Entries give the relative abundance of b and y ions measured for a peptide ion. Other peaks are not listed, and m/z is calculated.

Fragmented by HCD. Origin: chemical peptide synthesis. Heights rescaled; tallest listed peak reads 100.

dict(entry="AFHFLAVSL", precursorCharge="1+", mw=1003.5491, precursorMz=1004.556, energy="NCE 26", mz_values=[356.172, 503.240, 616.324, 687.361, 786.430, 873.462], intensity_values=[28.1, 33.5, 42.2, 85.4, 100.0, 24.0], annotation=["b3+", "b4+", "b5+", "b6+", "b7+", "b8+"])

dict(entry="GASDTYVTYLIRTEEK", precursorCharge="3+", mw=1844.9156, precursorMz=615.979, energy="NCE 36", mz_values=[129.066, 147.113, 216.098, 276.155, 526.293, 576.817, 626.351, 662.347, 707.882, 758.406, 775.431, 888.515, 1051.578, 1152.626, 1251.694], intensity_values=[39.3, 40.5, 6.9, 17.9, 13.0, 30.6, 21.8, 26.7, 16.1, 5.5, 32.5, 47.8, 50.3, 100.0, 27.7], annotation=["b2+", "y1+", "b3+", "y2+", "y8++", "y9++", "y10++", "y5+", "y11++", "y12++", "y6+", "y7+", "y8+", "y9+", "y10+"])

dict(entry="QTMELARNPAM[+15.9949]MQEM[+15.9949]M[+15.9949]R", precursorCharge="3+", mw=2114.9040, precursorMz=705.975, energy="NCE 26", mz_values=[230.114, 469.190, 472.735, 502.687, 586.732, 598.232, 630.297, 674.318, 721.804, 726.291, 757.323, 813.865, 857.331, 878.386, 943.906, 994.430, 1004.367], intensity_values=[28.8, 9.5, 7.1, 8.2, 23.4, 21.0, 8.6, 10.0, 27.0, 40.7, 100.0, 64.1, 33.7, 60.4, 95.4, 25.9, 47.2], annotation=["b2+", "y3+", "b8++", "y7++", "y9++", "y4+", "b11++", "b6+", "y11++", "y5+", "y12++", "y13++", "y6+", "y14++", "y15++", "y16++", "y7+"])